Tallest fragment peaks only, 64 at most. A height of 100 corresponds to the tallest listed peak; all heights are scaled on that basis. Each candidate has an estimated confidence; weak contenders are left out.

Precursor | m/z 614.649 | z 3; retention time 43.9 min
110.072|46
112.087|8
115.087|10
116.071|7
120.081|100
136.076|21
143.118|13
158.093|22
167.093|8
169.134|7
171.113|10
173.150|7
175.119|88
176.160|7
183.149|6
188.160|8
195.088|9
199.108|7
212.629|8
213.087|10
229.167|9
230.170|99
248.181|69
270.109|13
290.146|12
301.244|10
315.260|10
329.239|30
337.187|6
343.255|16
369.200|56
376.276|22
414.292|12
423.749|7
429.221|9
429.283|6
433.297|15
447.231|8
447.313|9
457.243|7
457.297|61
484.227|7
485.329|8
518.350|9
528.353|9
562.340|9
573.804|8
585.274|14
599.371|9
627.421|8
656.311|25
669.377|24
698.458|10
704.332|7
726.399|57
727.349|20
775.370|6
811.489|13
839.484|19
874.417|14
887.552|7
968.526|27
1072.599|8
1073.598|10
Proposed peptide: [TMT6plex]-VQPDGLEFAATDGHR
Confidence in the match: 99%
Could also be: none
Chemical formula: C77[13C]4H125N22[15N]O26; Monoisotopic mass: 1840.9271 Da; Intensity explained: 66%; Backbone bonds with an ion: 12 of 14; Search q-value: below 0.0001; Residues the ladder does not order: P3-D4, G13-H14
Peak identities: immonium H 110.072; immonium R-NH3 112.087; immonium F 120.081; GL-CO internal 143.118; y1-NH3 158.093; GH-CO internal 167.093; GL internal 171.113; y1 175.119; GH internal 195.088; PD internal 213.087; intact tag 230.170; PDG internal 270.109; a1 301.244; b1 329.239; y3 369.200; b2 457.297; y4 484.227; y5 585.274; y6 656.311; b4 669.377; b5 726.399; y7 727.349; a6 811.489; b6 839.484; y8 874.417; b7 968.526
Another precursor seems to contribute: [TMT6plex]-LAANLAAK[TMT6plex]/2 at m/z 615.40, with y1 376.276; b2 414.292; y2 447.313; b3 485.329; y3 518.350; b4 599.371; y7 887.552

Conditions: Sampled organism(s): Synechococcus elongatus PCC 7942 = FACHB-805. Recorded for this sample: strain: PCC 7942. For digestion, trypsin was used. The spectra were recorded on Q Exactive HF.